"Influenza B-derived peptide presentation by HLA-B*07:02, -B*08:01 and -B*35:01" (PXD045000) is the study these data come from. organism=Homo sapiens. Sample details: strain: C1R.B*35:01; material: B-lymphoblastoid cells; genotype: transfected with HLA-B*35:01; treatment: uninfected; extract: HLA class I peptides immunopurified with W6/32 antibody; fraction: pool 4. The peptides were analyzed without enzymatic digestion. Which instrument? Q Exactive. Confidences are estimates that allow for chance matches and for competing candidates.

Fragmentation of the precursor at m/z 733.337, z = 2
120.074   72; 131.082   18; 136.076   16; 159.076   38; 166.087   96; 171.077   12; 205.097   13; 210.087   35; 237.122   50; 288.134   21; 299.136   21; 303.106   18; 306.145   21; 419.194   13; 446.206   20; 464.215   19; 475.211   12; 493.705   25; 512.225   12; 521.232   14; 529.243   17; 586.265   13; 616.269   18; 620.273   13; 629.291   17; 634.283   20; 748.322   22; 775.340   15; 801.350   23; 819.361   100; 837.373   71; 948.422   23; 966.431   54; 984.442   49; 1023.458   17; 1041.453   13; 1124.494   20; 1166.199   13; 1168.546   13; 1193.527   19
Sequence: TGFGTTSGGAFGTSAF (secure)
PTMs: none
Cleavages seen: 8 of 15
Protein match: Nuclear pore complex protein Nup98-Nup96 (NUP98, P52948)
Organism: Homo sapiens
Measured neutral mass: 1464.659 Da
Order not fixed by the main ion series: T1-G2, G4-T5, T6-A10, T13-S14
Explained peaks: 131.082 [a2], 159.076 [b2], 166.087 [y1], 205.097 [internal GF], 237.122 [y2], 288.134 [b3-H2O], 306.145 [b3], 446.206 [b5-H2O], 464.215 [b5], 629.291 [y6], 634.283 [b7-H2O], 748.322 [b9-H2O], 819.361 [b10-H2O], 837.373 [b10], 966.431 [b11-H2O], 984.442 [b11], 1023.458 [b12-H2O], 1041.453 [b12], 1124.494 [b13-H2O]